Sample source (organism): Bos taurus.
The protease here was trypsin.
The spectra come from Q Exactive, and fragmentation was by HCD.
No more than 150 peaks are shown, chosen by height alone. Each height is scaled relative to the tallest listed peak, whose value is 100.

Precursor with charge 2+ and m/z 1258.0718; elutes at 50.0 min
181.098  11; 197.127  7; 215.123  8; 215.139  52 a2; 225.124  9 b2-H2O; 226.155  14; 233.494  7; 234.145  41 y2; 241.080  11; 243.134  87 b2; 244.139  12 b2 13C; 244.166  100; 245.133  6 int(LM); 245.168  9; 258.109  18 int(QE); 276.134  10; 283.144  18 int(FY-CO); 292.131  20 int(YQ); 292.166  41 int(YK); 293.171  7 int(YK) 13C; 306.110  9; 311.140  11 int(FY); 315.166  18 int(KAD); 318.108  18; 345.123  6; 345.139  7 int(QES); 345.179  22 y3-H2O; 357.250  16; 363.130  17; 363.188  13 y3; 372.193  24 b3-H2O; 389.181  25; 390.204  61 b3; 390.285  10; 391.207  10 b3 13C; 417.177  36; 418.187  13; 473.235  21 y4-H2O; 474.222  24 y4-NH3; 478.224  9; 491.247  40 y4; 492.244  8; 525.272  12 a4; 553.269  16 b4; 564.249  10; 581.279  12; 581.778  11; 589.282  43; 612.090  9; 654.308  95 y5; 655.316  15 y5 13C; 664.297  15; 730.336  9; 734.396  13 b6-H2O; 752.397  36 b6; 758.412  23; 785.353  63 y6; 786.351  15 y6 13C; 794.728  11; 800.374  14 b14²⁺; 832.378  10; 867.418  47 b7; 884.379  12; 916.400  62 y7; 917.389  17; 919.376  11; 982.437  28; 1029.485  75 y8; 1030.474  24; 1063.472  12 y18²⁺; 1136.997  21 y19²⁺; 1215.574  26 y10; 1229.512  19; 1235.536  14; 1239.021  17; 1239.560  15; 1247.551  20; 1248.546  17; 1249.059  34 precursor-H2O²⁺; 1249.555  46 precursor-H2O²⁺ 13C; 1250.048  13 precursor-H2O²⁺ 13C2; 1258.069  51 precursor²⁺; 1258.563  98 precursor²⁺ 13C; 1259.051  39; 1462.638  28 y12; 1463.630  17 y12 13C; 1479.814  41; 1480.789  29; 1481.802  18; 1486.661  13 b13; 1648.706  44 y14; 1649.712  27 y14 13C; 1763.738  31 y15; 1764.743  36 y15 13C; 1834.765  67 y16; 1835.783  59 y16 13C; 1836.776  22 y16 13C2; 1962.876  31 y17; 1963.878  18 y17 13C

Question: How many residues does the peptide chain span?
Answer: 21 residues in total.

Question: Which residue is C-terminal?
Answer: That is lysine (K).

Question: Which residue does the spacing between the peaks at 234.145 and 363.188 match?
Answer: The interval measures 129.043 and matches glutamate (E), residue mass 129.043.

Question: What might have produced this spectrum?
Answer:
1) ELFYKADGESC[Carbamidomethyl]SVLMMYQESK (0.99)

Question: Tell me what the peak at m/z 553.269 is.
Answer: m/z 553.269 is b4: the first 4 residues (ELFY), charge 1+.